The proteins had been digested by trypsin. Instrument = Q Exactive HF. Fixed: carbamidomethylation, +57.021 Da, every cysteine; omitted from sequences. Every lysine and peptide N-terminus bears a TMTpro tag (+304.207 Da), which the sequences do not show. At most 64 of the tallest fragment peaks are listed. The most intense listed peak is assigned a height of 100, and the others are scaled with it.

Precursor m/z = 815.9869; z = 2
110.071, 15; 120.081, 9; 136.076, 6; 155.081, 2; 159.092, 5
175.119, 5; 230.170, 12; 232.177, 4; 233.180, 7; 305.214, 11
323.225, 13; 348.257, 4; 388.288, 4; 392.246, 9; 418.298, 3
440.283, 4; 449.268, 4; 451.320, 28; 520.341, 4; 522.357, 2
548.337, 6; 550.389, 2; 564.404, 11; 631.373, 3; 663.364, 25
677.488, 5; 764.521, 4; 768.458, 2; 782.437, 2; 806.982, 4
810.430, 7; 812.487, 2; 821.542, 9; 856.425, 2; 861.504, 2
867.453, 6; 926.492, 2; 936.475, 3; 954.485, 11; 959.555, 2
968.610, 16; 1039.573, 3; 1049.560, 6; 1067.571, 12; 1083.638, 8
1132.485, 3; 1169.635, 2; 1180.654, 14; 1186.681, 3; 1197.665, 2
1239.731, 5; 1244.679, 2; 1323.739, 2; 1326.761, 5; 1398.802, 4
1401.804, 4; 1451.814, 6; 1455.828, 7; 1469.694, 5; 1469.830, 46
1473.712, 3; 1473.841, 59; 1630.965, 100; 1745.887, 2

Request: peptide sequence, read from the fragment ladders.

Neutral precursor mass: 1629.959 Da, from m/z 815.9869 at charge 2+.

The y series is read from the C-terminus and starts from water plus a proton (19.018):
y1 451.320: +432.302 = K(+304.21)
y2 564.404: +113.084 = L/I
y3 677.488: +113.084 = L/I
y4 764.521: +87.033 = S
y5 821.542: +57.021 = G
y6 968.610: +147.068 = F
y7 1083.638: +115.028 = D
y? 1239.731: +156.093 = a gap consistent with R, or G + V
Interval from the last y ion to the full peptide (MH+): 391.24 = S with the terminal +304.21

Series: b; read from: N-terminus; start: a proton (1.007):
b1 392.246: +391.239 = S with the terminal +304.21
b2 449.268: +57.022 = G
b3 548.337: +99.069 = V
b4 663.364: +115.027 = D
b5 810.430: +147.066 = F
b6 867.453: +57.023 = G
b7 954.485: +87.032 = S
b8 1067.571: +113.086 = L/I
b9 1180.654: +113.083 = L/I
Subtracting water and the last b ion from MH+: 432.30 = K(+304.21)

The sequence assigned to this spectrum is SGVDFGSLLK, and its computed mass is 1629.959 Da. Telling L from I takes more than these masses.

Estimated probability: 0.99
Assigned peaks:
precursor	1630.965
y1	451.320
b4	663.364
y6	968.610
b9	1180.654
b8	1067.571
b7	954.485
whole tag	305.214
y2	564.404
b1	392.246
y5	821.542
immonium F	120.081
y7	1083.638
b5	810.430
b6	867.453
b3	548.337
b8-H2O	1049.560
y3	677.488
y9	1239.731
y4	764.521
precursor-H2O(2+)	806.982
b2	449.268
a3	520.341
b7-H2O	936.475
a8	1039.573
a5	782.437
a7	926.492